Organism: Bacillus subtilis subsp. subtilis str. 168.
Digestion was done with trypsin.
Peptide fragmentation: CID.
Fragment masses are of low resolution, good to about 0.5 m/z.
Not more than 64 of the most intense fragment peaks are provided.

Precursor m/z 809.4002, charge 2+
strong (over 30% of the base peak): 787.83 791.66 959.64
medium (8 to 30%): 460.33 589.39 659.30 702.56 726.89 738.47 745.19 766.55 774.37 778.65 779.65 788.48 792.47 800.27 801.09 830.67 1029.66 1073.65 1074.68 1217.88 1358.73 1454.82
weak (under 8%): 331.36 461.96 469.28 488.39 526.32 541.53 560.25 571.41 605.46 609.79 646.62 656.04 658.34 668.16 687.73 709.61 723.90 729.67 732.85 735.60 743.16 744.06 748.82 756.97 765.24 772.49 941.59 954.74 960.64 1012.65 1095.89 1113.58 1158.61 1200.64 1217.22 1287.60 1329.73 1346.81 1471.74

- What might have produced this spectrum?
  AAEESK(carb)EQIEEALK (probable)

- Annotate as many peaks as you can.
  331.36 y3; 589.39 y5; 702.56 y6; 830.67 y7; 959.64 y8; 1217.88 y10; 1346.81 y11; 738.47 y12++; 774.37 y13++; 488.39 b5; 659.30 b6; 788.48 b7; 1029.66 b9; 1158.61 b10; 1287.60 b11; 1358.73 b12; 1471.74 b13; 571.41 y5-H2O; 941.59 y8-H2O; 1200.64 y10-NH3; 1329.73 y11-NH3; 1012.65 b9-NH3; 1454.82 b13-NH3; 460.33 y4 or a5; 800.27 p-H2O++; 960.64 y8 13C

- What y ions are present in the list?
  y3, y5, y6, y7, y8, y10, y11, y12 and y13.

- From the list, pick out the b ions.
  b5, b6, b7, b9, b10, b11, b12 and b13.

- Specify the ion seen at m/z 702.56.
  The annotation at m/z 702.56 is y6, which stands for the last 6 residues (IEEALK), charge 1+.

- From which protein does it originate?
  Cell division protein FtsZ (ftsZ, P17865), residues 81 to 94.